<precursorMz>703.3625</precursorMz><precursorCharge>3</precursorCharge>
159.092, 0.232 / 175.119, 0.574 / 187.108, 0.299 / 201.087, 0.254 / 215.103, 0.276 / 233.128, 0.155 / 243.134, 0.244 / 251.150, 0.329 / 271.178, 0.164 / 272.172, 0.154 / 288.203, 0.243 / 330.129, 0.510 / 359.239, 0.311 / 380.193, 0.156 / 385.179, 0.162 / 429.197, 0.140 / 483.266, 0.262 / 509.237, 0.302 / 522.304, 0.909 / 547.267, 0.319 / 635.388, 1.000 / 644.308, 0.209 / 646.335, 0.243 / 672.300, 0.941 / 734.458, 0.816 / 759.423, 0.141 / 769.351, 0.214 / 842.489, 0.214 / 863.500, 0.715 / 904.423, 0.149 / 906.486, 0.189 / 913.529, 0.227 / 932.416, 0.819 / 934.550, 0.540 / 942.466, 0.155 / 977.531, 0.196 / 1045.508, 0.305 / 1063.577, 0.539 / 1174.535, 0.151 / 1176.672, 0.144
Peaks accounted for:
- y1, 175.12
- internal EA, 201.09
- internal LE, 243.13
- b2, 251.15
- y2-NH3, 271.18
- y2, 288.20
- internal EAE, 330.13
- y3, 359.24
- b3, 380.19
- b6(2+), 385.18
- internal EAEV, 429.20
- b4, 509.24
- y4, 522.30
- y5, 635.39
- a5, 644.31
- b5, 672.30
- y6, 734.46
- b6, 769.35
- y7, 863.50
- a7, 904.42
- b7, 932.42
- b8, 1045.51
- y9, 1063.58
- b9, 1174.54
- y10, 1176.67
Putative IDs:
1. LHEEYPYLEAEVIYAIR | high
Modifications: none
Chemical formula: C99H146N22O29
Theoretical neutral mass: 2107.0626 Da
Precursor error: +1.5 ppm
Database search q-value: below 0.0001
From protein: Glycerol-3-phosphate dehydrogenase (DPMN_189351, A0A9D4DUQ8)
Taxon: Dreissena polymorpha
Measured neutral mass: 2107.066 Da
Residues the ladder does not order: L1-H2

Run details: The sample comes from Dreissena polymorpha. Proteolysis was carried out with trypsin. The spectra were recorded on Q Exactive HF.